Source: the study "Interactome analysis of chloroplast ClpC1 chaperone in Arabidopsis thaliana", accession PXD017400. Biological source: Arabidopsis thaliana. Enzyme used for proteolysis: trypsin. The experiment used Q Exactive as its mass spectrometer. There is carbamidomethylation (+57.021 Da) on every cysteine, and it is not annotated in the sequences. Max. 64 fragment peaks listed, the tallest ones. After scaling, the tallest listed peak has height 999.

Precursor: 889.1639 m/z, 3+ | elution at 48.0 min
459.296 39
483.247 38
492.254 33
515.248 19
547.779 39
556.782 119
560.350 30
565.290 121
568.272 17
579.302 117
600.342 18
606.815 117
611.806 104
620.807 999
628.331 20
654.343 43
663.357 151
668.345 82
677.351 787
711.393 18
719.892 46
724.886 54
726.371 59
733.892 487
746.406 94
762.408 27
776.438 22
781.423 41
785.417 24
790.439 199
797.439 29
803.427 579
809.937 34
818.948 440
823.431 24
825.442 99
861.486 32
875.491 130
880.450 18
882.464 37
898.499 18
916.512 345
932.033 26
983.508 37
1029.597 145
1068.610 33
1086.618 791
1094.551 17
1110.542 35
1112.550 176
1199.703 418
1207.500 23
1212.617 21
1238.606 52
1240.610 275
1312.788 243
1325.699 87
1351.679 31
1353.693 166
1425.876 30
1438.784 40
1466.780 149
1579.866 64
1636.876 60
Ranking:
#1 RLGHN(deam)FVGTEQILLGLIGEGTGIAAK: 95%
Theoretical neutral mass: 2664.4599 Da; Precursor error: +3.7 ppm; Matched intensity: 90%; Precursor neutral mass: 2664.470 Da
Identified fragments: y(5) 459.296 | b(9)-H2O++ 483.247 | b(9)++ 492.254 | b(10)-H2O++ 547.779 | b(10)++ 556.782 | b(5) 579.302 | b(11)-H2O++ 611.806 | b(11)++ 620.807 | b(12)-H2O++ 668.345 | b(12)++ 677.351 | b(13)-H2O++ 724.886 | b(6) 726.371 | b(13)++ 733.892 | y(8) 746.406 | b(14)-H2O++ 781.423 | y(9)-H2O 785.417 | b(14)++ 790.439 | a(7) 797.439 | y(9) 803.427 | b(15)-H2O++ 809.937 | b(15)++ 818.948 | b(7) 825.442 | b(16)++ 875.491 | b(8) 882.464 | y(10)-H2O 898.499 | y(10) 916.512 | b(17)++ 932.033 | b(9) 983.508 | y(11) 1029.597 | y(12)-H2O 1068.610 | y(12) 1086.618 | b(10)-H2O 1094.551 | b(10) 1112.550 | y(13) 1199.703 | a(11) 1212.617 | b(11) 1240.610 | y(14) 1312.788 | a(12) 1325.699 | b(12) 1353.693 | y(15) 1425.876 | a(13) 1438.784 | b(13) 1466.780 | b(14) 1579.866 | b(15) 1636.876